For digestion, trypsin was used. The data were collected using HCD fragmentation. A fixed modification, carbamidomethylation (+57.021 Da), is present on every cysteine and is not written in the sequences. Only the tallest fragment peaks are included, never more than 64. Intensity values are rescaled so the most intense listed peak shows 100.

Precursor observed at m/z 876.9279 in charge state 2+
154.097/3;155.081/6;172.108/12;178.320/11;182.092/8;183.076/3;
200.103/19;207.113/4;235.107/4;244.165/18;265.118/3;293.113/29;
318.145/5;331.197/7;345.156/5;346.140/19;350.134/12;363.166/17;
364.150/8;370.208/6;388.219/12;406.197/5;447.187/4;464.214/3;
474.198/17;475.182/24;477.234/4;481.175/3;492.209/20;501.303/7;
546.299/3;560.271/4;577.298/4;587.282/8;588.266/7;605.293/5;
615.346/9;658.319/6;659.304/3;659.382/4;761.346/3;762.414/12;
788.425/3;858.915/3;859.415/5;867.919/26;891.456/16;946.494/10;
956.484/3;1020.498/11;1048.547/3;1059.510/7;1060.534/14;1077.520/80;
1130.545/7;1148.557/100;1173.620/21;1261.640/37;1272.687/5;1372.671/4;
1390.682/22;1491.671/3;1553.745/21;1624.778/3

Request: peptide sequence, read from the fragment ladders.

Precursor: m/z 876.9279; charge: 2+; neutral mass: 1751.841 Da.

y series read C-terminus first; origin at water plus a proton (19.018):
y2 244.165: +225.147 = possibly K + P (order not shown)
y3 331.197: +87.032 = S
y4 388.219: +57.022 = G
y5 501.303: +113.084 = L/I
y6 615.346: +114.043 = N
y7 762.414: +147.068 = F
y8 891.456: +129.042 = E
y9 1020.498: +129.042 = E
y10 1077.520: +57.022 = G
y11 1148.557: +71.037 = A
y12 1261.640: +113.083 = L/I
y13 1390.682: +129.042 = E
y14 1553.745: +163.063 = Y
y15 1624.778: +71.033 = A
The whole peptide (MH+) lies 128.07 above the last y ion, matching Q

The b series goes from the N-terminus, and its starting value is a proton (1.007):
b2 200.103: +199.096 = possibly A + Q (order not shown)
b3 363.166: +163.063 = Y
b4 492.209: +129.043 = E
b5 605.293: +113.084 = L/I

From these steps alone: QAYELAGEEFNLGS[225.147 Da]. Any L could be I.

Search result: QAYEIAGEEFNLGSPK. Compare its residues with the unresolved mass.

225.147: PK, 225.148 by calculation
Its calculated mass is 1751.837 Da, and the precursor gives 1751.841.

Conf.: secure
Marked peaks:
y2	244.165
y3	331.197
y4	388.219
y5	501.303
y6	615.346
y7	762.414
y8	891.456
y9	1020.498
y10	1077.520
y11	1148.557
y12	1261.640
y13	1390.682
y14	1553.745
y15	1624.778
b2	200.103
b3	363.166
b4	492.209
b5	605.293
y4-H2O	370.208
y10-H2O	1059.510
y11-H2O	1130.545
y13-H2O	1372.671
b2-H2O	182.092
b2-NH3	183.076
b3-H2O	345.156
b3-NH3	346.140
b4-H2O	474.198
b4-NH3	475.182
b5-H2O	587.282
b5-NH3	588.266
b6-H2O	658.319
b6-NH3	659.304
b14-H2O	1491.671
a2	172.108
a4	464.214
a5	577.298
parent-H2O^2+	867.919
internal-YE-CO	265.118
internal-YE	293.113
internal-AYE	364.150
internal-YEI	406.197
internal-AYEI	477.234
Further peaks fit a co-eluting peptide: AYDMVLNGTELGGGSIR [z=2] - b2 235.107, b3 350.134, b4 481.175, y6 546.299, y7 659.382, y8 788.425, y10 946.494, y11 1060.534, y12 1173.620, y13 1272.687